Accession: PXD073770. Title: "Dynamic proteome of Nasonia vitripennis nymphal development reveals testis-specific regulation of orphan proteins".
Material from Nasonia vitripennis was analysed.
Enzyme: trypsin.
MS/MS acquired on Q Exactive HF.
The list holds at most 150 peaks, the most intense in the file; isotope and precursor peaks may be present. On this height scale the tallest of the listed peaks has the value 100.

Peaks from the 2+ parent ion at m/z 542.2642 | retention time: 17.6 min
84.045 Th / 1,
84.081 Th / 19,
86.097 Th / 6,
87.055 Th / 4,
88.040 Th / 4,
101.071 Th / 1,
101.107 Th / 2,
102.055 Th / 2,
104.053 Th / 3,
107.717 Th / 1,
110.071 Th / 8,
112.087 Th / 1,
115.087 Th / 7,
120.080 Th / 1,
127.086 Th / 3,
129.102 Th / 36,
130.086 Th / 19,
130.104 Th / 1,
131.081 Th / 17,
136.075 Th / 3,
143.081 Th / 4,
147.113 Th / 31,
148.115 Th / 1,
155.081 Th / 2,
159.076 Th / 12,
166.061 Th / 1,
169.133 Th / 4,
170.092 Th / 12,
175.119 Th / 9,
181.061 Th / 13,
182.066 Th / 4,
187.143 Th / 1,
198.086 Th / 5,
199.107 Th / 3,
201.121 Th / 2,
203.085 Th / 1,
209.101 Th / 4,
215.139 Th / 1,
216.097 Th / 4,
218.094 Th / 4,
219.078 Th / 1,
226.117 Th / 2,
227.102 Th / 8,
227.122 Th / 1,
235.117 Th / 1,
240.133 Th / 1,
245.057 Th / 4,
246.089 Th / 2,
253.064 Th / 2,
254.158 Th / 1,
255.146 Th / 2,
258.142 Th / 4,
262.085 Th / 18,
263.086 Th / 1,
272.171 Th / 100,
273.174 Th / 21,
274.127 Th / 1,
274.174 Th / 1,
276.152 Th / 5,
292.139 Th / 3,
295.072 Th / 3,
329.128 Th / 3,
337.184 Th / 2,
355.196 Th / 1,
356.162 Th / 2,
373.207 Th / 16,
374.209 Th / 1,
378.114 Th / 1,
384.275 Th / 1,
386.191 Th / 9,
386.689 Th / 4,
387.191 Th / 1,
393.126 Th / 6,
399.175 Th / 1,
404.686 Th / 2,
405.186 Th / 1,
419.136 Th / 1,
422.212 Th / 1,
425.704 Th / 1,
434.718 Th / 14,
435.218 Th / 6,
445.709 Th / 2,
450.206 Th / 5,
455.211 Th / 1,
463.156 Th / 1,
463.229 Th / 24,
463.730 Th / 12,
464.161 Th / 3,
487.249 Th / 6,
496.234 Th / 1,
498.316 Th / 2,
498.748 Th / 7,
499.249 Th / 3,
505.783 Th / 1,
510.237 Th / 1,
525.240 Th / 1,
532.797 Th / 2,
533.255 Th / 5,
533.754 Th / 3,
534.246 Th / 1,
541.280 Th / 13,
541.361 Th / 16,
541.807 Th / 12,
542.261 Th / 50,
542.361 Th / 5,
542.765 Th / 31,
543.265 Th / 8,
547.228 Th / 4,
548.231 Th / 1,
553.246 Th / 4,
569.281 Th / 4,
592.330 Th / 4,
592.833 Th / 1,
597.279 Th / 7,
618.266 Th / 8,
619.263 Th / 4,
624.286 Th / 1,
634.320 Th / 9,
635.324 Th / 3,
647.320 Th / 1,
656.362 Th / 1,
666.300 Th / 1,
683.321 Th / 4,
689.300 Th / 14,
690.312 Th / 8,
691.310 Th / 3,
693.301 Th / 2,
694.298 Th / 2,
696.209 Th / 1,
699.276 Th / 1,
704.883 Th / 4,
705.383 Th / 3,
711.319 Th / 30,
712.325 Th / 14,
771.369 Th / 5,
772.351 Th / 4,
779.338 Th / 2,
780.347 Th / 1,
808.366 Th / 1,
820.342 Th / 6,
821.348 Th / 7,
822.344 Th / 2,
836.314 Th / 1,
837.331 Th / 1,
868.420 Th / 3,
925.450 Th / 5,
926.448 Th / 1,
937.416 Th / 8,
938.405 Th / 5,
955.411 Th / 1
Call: SAGPHFNPEK (prob. 99%)
Modified residues: none
Molecular formula: C48H70N14O15
Theoretical neutral mass: 1082.5145 Da
Backbone bonds with an ion: 9 of 9
Species: Nasonia vitripennis
Observed mass: 1082.514 Da
Residues whose order the peaks leave open: none
Explained peaks:
84.045 imm(E-H2O)
84.081 imm(K-NH3)
87.055 imm(N)
101.107 imm(K)
102.055 imm(E)
110.071 imm(H)
120.080 imm(F)
129.102 y1-H2O
130.086 y1-NH3
130.104 y1-H2O isotope
131.081 a2
147.113 y1
148.115 y1 isotope
159.076 b2
198.086 b3-H2O
216.097 b3
226.117 int(AGP)
258.142 y2-H2O
276.152 y2
292.139 int(GPH)
355.196 y3-H2O
356.162 b7++
373.207 y3
374.209 y3 isotope
386.191 y6++
386.689 y6++ isotope
387.191 y6++ 2nd isotope
399.175 int(HFN)
404.686 b8++
405.186 b8++ isotope
422.212 a5
434.718 y7++
435.218 y7++ isotope
450.206 b5
463.229 y8++
463.730 y8++ isotope
487.249 y4
498.748 y9++
499.249 y9++ isotope
533.255 p-H2O++
533.754 p-H2O++ isotope
542.261 p++
542.765 p++ isotope
543.265 p++ 2nd isotope
569.281 a6
597.279 b6
634.320 y5
635.324 y5 isotope
683.321 a7
693.301 b7-H2O
694.298 b7-NH3
711.319 b7
712.325 b7 isotope
771.369 y6
808.366 b8
868.420 y7
925.450 y8
926.448 y8 isotope
937.416 b9
Probable second peptide in the scan: NM[+15.9949]MAAC[+57.0215]DPR, 2+, precursor 541.21. Ions: y1 175.119, b2 262.085, y2 272.171, b3 393.126, b4 464.161, y4 547.228, y5 618.266, y6 689.300, y7 820.342